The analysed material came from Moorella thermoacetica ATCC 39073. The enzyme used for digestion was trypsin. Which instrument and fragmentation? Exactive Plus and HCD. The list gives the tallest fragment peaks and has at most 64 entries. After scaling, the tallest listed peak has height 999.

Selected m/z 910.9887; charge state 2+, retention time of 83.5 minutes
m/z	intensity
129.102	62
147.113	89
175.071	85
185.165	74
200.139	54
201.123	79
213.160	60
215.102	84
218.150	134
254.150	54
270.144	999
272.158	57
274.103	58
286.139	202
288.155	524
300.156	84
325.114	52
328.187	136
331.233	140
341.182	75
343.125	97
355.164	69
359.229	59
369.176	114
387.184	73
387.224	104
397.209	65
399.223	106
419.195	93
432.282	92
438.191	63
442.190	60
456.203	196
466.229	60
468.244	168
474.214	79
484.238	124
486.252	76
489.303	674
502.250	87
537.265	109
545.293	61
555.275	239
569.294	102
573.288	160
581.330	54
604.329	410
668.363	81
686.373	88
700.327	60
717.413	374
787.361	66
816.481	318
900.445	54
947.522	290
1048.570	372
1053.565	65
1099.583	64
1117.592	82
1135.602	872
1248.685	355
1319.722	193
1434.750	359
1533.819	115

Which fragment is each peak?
{"y1": 147.11, "y2": 218.15, "y3": 331.23, "y4": 432.28, "y5": 489.30, "y6": 604.33, "y7": 717.41, "y8": 816.48, "y9": 947.52, "y10": 1048.57, "y11": 1135.60, "y12": 1248.69, "y13": 1319.72, "y14": 1434.75, "y15": 1533.82, "b2": 175.07, "b3": 288.16, "b4": 387.22, "b5": 502.25, "b6": 573.29, "b7": 686.37, "y1-18": 129.10, "y2-18": 200.14, "y2-17": 201.12, "y11-18": 1117.59, "b3-18": 270.14, "b5-18": 484.24, "b6-18": 555.28, "b7-18": 668.36, "a4": 359.23, "a6": 545.29, "int. IV-28": 185.17, "int. IV": 213.16, "int. VD": 215.10, "int. ALS-18": 254.15, "int. ALS": 272.16, "int. DGT": 274.10, "int. VDA": 286.14, "int. DAL": 300.16, "int. IVD": 328.19, "int. DALS": 387.18, "int. IVDA": 399.22, "int. STMV": 419.20}

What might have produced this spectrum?
SSIVDALSTMVIDGTLAK (firm)

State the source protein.
Glyceraldehyde-3-phosphate dehydrogenase (Moth_0262, Q2RLU2), residues 291 to 308 (not unique: other genes encoding it, 1).

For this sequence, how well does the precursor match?
The theoretical m/z is 910.9873, which gives an error of +1.5 ppm.

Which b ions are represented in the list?
b2, b3, b4, b5, b6 and b7.

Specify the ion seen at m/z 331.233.
Identity of m/z 331.233: y3 - the last 3 residues (LAK), charge 1+.